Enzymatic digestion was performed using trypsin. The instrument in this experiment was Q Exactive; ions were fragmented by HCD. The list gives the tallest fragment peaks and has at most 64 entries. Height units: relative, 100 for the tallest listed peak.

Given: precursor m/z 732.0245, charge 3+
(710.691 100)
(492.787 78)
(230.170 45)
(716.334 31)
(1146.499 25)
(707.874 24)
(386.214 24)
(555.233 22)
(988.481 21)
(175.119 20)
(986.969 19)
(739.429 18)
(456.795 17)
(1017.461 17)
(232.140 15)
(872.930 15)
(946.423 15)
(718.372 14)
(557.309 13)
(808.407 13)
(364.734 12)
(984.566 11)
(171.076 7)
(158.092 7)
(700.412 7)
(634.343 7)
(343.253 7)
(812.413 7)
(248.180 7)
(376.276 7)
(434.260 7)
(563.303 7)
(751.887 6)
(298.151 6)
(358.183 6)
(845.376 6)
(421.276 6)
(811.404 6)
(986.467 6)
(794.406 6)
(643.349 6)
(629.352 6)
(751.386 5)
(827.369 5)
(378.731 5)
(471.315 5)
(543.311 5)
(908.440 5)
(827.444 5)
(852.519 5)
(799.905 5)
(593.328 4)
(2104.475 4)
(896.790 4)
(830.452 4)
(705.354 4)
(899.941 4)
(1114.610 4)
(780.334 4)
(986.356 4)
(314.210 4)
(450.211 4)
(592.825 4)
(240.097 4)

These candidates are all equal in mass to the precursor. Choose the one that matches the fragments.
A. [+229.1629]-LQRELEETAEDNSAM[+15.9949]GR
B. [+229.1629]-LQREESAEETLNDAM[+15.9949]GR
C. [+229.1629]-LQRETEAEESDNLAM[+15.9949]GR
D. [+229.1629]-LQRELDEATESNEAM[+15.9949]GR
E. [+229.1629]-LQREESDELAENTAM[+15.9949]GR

D fits best.

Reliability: 99%
Ion assignments: 158.092 (y(1)-17), 175.119 (y(1)), 230.170 (whole tag), 232.140 (y(2)), 314.210 (b(3)^2+), 343.253 (b(1)), 378.731 (b(4)^2+), 386.214 (y(4)-64), 450.211 (y(4)), 471.315 (b(2)), 492.787 (b(6)^2+), 557.309 (b(7)^2+), 592.825 (b(8)^2+), 593.328 (b(8)^2+ iso1), 634.343 (b(9)-18^2+), 643.349 (b(9)^2+), 707.874 (b(10)^2+), 710.691 (precursor-64^3+), 716.334 (y(7)-64), 739.429 (b(4)-17), 751.386 (b(11)^2+), 751.887 (b(11)^2+ iso1), 780.334 (y(7)), 808.407 (b(12)^2+), 845.376 (y(8)-64), 852.519 (b(5)-17), 872.930 (b(13)^2+), 899.941 (b(14)-17^2+), 908.440 (b(14)^2+), 946.423 (y(9)-64), 984.566 (b(6)), 1017.461 (y(10)-64), 1146.499 (y(11)-64)